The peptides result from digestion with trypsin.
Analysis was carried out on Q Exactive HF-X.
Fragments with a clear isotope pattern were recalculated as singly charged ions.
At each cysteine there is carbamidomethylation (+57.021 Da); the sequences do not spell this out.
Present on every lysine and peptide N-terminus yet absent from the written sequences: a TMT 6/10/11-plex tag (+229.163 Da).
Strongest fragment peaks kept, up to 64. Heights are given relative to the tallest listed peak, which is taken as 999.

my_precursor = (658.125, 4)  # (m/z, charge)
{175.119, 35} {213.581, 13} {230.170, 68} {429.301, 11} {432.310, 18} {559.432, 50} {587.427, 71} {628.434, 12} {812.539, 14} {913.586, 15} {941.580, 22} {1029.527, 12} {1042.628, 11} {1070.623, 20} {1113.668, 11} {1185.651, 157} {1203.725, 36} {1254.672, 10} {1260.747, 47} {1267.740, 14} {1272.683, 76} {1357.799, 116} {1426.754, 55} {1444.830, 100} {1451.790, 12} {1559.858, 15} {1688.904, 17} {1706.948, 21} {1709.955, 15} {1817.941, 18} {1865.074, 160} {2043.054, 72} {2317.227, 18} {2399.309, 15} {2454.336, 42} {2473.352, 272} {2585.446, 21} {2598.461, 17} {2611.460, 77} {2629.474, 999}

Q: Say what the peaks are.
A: 175.119 (y1 +R), 1203.725 (y9), 1260.747 (y10 +G), 1357.799 (y11 +P), 1444.830 (y12 +S), 1559.858 (y13 +D), 1688.904 (y14 +E), 1817.941 (y15 +E), 2043.054 (y17 +PQ), 587.427 (b1 +K), 812.539 (b3 +PQ), 941.580 (b4 +E), 1070.623 (b5 +E), 1185.651 (b6 +D), 1272.683 (b7 +S), 1426.754 (b9 +PG), 628.434 (y3-NH3), 1254.672 (b7-H2O), 559.432 (a1), 913.586 (a4), 1042.628 (a5), 2629.474 (precursor), 230.170 (whole tag)

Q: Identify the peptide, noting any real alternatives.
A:
#1 KPQEEDSPGPSTSSVLKR	99%